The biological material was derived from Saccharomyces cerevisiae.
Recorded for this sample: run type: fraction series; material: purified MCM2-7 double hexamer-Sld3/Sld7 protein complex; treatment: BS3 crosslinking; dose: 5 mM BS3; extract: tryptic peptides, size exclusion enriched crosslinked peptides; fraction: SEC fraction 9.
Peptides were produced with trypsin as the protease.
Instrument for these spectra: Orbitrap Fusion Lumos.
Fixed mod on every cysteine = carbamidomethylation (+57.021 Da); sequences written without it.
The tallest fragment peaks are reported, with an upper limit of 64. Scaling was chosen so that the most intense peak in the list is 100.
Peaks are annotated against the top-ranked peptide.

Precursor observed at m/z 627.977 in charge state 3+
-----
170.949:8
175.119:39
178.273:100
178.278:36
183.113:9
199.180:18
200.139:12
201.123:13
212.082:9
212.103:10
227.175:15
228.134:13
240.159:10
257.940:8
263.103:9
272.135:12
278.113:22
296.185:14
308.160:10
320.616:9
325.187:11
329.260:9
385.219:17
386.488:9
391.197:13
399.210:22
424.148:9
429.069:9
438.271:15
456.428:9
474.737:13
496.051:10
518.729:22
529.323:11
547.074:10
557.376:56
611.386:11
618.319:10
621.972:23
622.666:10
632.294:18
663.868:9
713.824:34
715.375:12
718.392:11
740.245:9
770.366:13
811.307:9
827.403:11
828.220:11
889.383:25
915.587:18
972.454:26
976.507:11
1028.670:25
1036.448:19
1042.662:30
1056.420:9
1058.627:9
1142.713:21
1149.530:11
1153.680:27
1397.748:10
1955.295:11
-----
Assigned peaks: 175.119 (y1 +R); 399.210 (y3 +HS); 889.383 (y7); 1036.448 (y8 +F); 518.729 (y8++); 1149.530 (y9 +L); 632.294 (y10++ +N); 713.824 (y11++ +Y); 770.366 (y12++ +L); 972.454 (y8-CH4SO); 212.103 (b2-H2O); 325.187 (b3-H2O); 438.271 (b4-H2O); 715.375 (b6-H2O); 976.507 (b8-NH3); 621.972 (precursor-H2O+++); 391.197 (internal-LYN)
Call: QTLLYNLFDM(+15.99)VEHSR
ID confidence: 0.99
Chemical formula: C83H128N22O26S; Theoretical neutral mass: 1880.9091 Da; Intensity explained: 30%; Species: Saccharomyces cerevisiae; Neutral mass: 1880.909 Da; Order not shown by the fragments: Q1-L3, D9-E12, H13-S14